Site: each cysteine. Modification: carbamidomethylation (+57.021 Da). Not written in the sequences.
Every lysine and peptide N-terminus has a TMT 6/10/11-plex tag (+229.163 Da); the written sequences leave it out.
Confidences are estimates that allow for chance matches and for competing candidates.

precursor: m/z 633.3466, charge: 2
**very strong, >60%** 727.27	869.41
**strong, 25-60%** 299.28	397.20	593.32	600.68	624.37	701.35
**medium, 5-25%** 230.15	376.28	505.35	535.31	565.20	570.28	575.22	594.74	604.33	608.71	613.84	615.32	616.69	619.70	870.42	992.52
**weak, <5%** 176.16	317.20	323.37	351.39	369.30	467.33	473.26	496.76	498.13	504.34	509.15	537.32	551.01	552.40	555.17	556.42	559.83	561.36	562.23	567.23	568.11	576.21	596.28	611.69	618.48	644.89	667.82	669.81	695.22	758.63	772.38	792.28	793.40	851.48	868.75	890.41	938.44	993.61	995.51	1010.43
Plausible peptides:
#1 S[+79.9663]PAPVEK | high, 99%
Formula: C48[13C]8H95N10[15N]2O18P | Matched intensity: 36% | Backbone bonds with an ion: 6 of 6 | Order not shown by the fragments: none
Fragment annotation: 376.28 is y1 +K, 505.35 is y2 +E, 604.33 is y3 +V, 701.35 is y4 +P, 772.38 is y5 +A, 869.41 is y6 +P, 397.20 is b1 +S[+79.9663], 565.20 is b3 +PA, 890.41 is b6 +PVE, 851.48 is y6-H2O, 467.33 is b3-H3PO4, 792.28 is b6-H3PO4, 537.32 is a3, 624.37 is prec-H2O^2+, 870.42 is y6 isotope

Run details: The analysed material came from Homo sapiens. Conditions of this sample: strain: HEK293T; material: cells; extract: phosphopeptide enrichment (Fe-NTA); fraction: 4. The peptides come from proteins digested with trypsin. Fragmentation by CID; spectra measured on Orbitrap Fusion Lumos. MS2 resolution: low (0.5 m/z tolerance).